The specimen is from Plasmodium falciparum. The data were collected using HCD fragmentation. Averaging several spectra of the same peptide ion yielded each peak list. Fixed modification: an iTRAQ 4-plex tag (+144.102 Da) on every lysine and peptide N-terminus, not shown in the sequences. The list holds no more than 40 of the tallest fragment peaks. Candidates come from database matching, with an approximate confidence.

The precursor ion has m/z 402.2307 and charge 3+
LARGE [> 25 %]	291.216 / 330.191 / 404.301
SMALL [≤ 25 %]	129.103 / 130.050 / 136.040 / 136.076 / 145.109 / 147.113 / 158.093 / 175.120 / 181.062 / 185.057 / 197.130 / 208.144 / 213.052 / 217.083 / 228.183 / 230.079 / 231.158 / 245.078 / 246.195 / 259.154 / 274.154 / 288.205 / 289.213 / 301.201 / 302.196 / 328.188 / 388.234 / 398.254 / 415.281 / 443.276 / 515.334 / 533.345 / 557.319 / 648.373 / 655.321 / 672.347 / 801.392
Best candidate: NALNDEIK - 99%
Modifications: only the fixed ones
Formula: C46[13C]6H89N13[15N]2O17
Calculated mass: 1203.6703 Da
Share of listed intensity explained: 84%
Matched peaks: [(291.216, "y1"), (330.191, "b2"), (404.301, "y2"), (259.154, "b1"), (443.276, "b3"), (672.347, "b5"), (145.109, "intact tag"), (557.319, "b4"), (415.281, "a3"), (302.196, "a2"), (515.334, "y3-H2O"), (655.321, "b5-NH3"), (245.078, "int DE"), (217.083, "int DE-CO"), (230.079, "int ND"), (533.345, "y3"), (231.158, "a1"), (648.373, "y4"), (801.392, "b6")]